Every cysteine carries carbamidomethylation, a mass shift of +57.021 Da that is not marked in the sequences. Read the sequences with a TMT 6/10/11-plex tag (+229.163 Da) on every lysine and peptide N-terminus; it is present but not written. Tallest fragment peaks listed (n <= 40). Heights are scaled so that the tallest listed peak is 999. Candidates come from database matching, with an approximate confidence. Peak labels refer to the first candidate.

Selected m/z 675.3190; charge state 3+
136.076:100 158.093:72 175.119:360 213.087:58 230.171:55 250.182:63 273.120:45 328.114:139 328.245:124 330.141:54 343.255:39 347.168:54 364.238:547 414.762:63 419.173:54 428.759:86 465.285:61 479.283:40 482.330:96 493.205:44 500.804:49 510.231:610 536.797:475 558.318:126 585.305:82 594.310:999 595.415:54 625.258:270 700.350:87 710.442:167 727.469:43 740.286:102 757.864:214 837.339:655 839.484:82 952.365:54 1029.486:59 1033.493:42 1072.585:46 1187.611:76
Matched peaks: 136.08 -> Imm-Y | 158.09 -> y1-NH3 | 175.12 -> y1 | 213.09 -> internal DP | 230.17 -> whole tag | 250.18 -> b2²⁺ | 273.12 -> y2-NH3 | 328.11 -> internal DDP | 330.14 -> y3-NH3 | 343.26 -> b1 | 347.17 -> y3 | 364.24 -> b4²⁺ | 419.17 -> y7²⁺ | 428.76 -> b5²⁺ | 479.28 -> b6²⁺ | 482.33 -> b2-NH3 | 493.21 -> y4-NH3 | 510.23 -> y4 | 536.80 -> b7²⁺ | 585.31 -> b8-H2O²⁺ | 594.31 -> b8²⁺ | 595.42 -> b3-NH3 | 625.26 -> y5 | 700.35 -> b10²⁺ | 710.44 -> b4-NH3 | 727.47 -> b4 | 740.29 -> y6 | 757.86 -> b11²⁺ | 837.34 -> y7 | 839.48 -> b5-NH3 | 952.37 -> y8 | 1072.59 -> b7 | 1187.61 -> b8
Suggested sequence: IRLDETDDPDDYGDR
ID confidence: 99%
Mods: only the fixed ones
Elemental formula: C81[13C]4H131N22[15N]O34
Precursor error: +0.9 ppm
Intensity explained: 92%
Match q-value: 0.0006
From protein: Calpain-1 catalytic subunit (CAPN1, P07384)
Position in protein: 399-413
Precursor neutral mass: 2022.935 Da
Stretches of unproven order: L3-D4, G13-D14

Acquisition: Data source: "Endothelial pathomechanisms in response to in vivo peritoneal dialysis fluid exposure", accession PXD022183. Organism(s): Homo sapiens. Cleaved with trypsin. MS instrument: Q Exactive | fragmentation: HCD.